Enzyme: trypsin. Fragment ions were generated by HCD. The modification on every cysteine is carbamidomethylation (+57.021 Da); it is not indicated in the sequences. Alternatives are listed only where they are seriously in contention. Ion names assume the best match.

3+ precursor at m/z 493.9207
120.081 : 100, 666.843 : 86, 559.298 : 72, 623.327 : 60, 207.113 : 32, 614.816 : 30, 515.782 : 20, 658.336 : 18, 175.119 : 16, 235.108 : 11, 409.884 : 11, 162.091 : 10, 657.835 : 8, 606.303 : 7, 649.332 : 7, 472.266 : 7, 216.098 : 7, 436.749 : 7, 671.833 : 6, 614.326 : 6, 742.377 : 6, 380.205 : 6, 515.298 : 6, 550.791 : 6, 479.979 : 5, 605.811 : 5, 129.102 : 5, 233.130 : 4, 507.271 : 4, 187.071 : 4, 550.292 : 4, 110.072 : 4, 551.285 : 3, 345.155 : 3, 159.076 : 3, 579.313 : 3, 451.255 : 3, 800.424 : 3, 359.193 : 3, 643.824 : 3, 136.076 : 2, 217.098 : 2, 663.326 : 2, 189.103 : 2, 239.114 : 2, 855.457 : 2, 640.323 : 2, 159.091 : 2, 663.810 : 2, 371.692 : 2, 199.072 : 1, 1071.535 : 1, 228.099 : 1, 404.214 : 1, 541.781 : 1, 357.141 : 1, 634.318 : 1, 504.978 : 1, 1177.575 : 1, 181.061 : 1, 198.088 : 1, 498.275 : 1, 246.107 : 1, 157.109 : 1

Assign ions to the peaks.
y1 = 175.119 | y5(2+) = 380.205 | y6(2+) = 436.749 | y7(2+) = 472.266 | y8(2+) = 515.782 | y9(2+) = 559.298 | y10(2+) = 623.327 | y11(2+) = 666.843 | b2 = 235.108 | y1-18 = 157.109 | y3-17 = 451.255 | y4-17 = 579.313 | y5-17 = 742.377 | y5-17(2+) = 371.692 | y6-17 = 855.457 | y8-17(2+) = 507.271 | y9-18(2+) = 550.292 | y10-18(2+) = 614.326 | y10-17(2+) = 614.816 | y11-18(2+) = 657.835 | y11-17(2+) = 658.336 | b2-18 = 217.098 | b3-18 = 345.155 | a2 = 207.113 | internal SA = 159.076 | internal SQ-18 = 198.088 | internal SQ = 216.098 | internal SSA-18 = 228.099 | internal SSA = 246.107 | internal SSAL = 359.193 | imm(H) = 110.072 | imm(F) = 120.081 | imm(Y) = 136.076

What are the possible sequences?
FSQSSALYQHRR
Confidence in the match: 99%

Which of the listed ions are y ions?
y1, y5, y6, y7, y8, y9, y10 and y11.

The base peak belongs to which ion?
The ion observed at m/z 120.081 is imm(F). It represents the immonium ion of phenylalanine.